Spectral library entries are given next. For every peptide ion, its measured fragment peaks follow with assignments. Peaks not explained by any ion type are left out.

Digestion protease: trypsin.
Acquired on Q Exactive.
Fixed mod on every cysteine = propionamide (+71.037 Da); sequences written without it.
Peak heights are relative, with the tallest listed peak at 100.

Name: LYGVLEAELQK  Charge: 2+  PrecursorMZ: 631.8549
129.10 16 y1-H2O
136.08 100 imm(Y)
147.11 10 y1
215.14 6 internal-LE-CO
221.09 8 internal-YG
242.15 8 internal-LQ
243.13 10 internal-LE
249.16 88 a2
258.14 11 y2-NH3
270.18 5 internal-GVL
275.17 12 y2
277.15 28 b2
314.17 8 internal-LEA
320.16 6 internal-YGV
334.18 41 b3
388.26 18 y3
443.22 10 internal-LEAE
517.30 10 y4
588.34 19 y5
717.38 19 y6
830.46 36 y7
929.54 7 y8
986.55 44 y9
1149.61 8 y10
Probability: 99%

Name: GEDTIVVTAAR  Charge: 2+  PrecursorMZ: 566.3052
159.08 19 a2
175.12 19 y1
187.07 29 b2
189.09 6 internal-DT-CO
217.08 15 internal-DT
302.10 10 b3
317.19 9 y3
385.14 21 b4-H2O
401.22 16 y4-NH3
403.15 16 b4
418.24 20 y4
498.22 6 b5-H2O
517.31 43 y5
616.38 100 y6
729.46 28 y7
830.51 11 y8
945.54 16 y9
Probability: 99%